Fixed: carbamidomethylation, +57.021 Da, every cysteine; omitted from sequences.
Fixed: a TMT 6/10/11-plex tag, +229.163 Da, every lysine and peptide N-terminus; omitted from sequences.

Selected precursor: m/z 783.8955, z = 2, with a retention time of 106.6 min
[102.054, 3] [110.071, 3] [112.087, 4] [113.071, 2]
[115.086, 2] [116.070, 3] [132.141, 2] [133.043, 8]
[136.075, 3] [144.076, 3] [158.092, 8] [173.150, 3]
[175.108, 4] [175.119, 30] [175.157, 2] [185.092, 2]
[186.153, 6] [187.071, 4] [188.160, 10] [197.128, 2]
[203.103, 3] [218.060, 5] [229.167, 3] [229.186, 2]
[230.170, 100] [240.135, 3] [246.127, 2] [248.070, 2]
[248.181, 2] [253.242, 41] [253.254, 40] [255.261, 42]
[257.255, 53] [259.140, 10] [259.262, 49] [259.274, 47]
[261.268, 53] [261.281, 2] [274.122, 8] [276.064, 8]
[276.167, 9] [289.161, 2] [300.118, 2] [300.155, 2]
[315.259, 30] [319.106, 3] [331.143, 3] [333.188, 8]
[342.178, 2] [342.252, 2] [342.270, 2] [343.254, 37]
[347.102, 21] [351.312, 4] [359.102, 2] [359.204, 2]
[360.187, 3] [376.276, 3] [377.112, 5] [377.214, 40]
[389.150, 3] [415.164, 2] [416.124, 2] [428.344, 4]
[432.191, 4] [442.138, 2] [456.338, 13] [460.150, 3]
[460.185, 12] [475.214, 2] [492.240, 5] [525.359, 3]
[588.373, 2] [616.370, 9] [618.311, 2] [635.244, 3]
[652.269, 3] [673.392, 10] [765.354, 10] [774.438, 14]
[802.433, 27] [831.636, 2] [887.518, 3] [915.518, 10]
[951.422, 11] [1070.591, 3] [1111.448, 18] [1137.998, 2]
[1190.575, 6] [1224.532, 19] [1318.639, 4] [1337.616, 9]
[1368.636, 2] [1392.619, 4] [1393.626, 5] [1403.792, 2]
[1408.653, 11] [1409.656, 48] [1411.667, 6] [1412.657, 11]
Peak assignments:
E immonium	102.054
R-NH3 immonium	112.087
C(cam) immonium	133.043
y1-NH3	158.092
y1	175.119
cleaved tag	230.170
y2-NH3	259.140
y2	276.167
internal-GEL	300.155
a1	315.259
internal-ICG	331.143
b1	343.254
internal-CGE	347.102
internal-CDT-H2O	359.102
y3-H2O	359.204
y3-NH3	360.187
internal-CDT	377.112
y3	377.214
internal-LCD	389.150
a2	428.344
b2	456.338
internal-ICGE	460.185
y4-NH3	475.214
y4	492.240
a3	588.373
b3	616.370
y5-NH3	635.244
y5	652.269
b4	673.392
y6	765.354
a5	774.438
b5	802.433
a6	887.518
b6	915.518
y8	951.422
y9	1111.448
b8	1190.575
y10	1224.532
Candidates, best first:
#1 LICGELCDTTR: 0.99
Share of listed intensity explained: 47%
Bond coverage: 10 of 10
Protein match: Uncharacterized protein (MGAL_10B042173, A0A8B6DN24)

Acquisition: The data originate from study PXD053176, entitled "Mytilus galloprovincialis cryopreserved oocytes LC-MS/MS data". The sample is from Mytilus galloprovincialis. Sample details: material: oocytes; multiplexed conditions: seawater control, DMSO 1.5 M, ethylene glycol 1.5 M, each cryoprotectant with flash freezing or monitored slow freezing; fraction: 4. Digestion enzyme: trypsin. Acquisition instrument: LTQ Orbitrap Elite.